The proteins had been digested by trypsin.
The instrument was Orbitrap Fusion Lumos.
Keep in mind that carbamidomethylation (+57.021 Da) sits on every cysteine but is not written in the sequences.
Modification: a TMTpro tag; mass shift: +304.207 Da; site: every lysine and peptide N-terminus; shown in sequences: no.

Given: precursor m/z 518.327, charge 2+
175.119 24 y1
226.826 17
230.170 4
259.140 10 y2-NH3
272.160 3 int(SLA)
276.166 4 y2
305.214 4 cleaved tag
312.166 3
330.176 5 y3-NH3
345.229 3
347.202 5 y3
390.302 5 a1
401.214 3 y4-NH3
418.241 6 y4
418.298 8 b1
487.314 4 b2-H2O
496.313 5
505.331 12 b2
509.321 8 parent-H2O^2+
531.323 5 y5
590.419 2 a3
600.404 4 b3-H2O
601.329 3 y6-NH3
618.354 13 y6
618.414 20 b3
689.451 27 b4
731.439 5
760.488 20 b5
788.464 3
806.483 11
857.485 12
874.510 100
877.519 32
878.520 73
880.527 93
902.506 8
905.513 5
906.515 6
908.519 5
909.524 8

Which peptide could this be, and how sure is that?
#1 LSLAATR (prob. 99%)

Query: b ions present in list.
b1, b2, b3, b4 and b5.